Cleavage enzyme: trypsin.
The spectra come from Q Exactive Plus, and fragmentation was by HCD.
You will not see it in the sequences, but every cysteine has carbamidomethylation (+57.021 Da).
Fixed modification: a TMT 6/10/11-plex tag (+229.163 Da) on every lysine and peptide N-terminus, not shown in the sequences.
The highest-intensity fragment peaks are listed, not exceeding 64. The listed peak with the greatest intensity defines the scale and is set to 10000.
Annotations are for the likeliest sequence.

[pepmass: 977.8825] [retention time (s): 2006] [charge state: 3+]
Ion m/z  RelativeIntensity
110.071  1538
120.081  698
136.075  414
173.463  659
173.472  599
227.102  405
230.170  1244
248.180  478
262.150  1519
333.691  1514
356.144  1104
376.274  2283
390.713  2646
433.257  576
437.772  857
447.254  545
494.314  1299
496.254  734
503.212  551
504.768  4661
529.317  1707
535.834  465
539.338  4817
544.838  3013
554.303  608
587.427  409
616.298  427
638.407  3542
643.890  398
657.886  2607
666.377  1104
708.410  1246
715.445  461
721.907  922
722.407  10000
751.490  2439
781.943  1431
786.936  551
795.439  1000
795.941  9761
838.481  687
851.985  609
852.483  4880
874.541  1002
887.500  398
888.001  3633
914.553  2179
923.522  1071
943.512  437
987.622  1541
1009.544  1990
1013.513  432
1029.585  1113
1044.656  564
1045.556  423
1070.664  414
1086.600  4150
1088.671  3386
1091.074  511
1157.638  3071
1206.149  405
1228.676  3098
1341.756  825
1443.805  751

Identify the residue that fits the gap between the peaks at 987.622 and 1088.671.
gap=101.049; residue=threonine (T); residue mass=101.048

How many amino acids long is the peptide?
A total of 20 residues.

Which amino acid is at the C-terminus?
The residue is lysine (K).

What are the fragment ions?
y1 +K (376.27), y2 +Y (539.34), y3 +V (638.41), y4 +L (751.49), y5 +Y (914.55), y6 +D (1029.59), y7 +G (1086.60), y8 +A (1157.64), y9 +A (1228.68), y10 +L (1341.76), b1 +K (587.43), b4 +TGE (874.54), b4(2+) (437.77), b5 +I (987.62), b5(2+) (494.31), b6 +T (1088.67), b6(2+) (544.84), b8(2+) +PE (657.89), b9 +E (1443.81), b9(2+) (722.41), b10(2+) +F (795.94), b11(2+) +L (852.48), b12(2+) +A (888.00), b13(2+) +A (923.52), b15(2+) +GD (1009.54), b16(2+) +Y (1091.07), b6-H2O (1070.66), b6-H2O(2+) (535.83), b10-H2O(2+) (786.94), b14-NH3(2+) (943.51), int(PE) (227.10), int(PEE) (356.14), int(PEEF) (503.21), int(PEEFL) (616.30), F immonium (120.08), Y immonium (136.08), tag ion (230.17)

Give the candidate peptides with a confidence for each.
KTGEITPEEFLAAGDYLVYK
Match confidence: 99%

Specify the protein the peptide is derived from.
Autophagy-related protein 3 (CTHT_0011910, G0S107, Chaetomium thermophilum), residues 26 to 45.

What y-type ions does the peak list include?
y1, y2, y3, y4, y5, y6, y7, y8, y9 and y10.

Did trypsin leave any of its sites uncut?
The count is 1, after K1.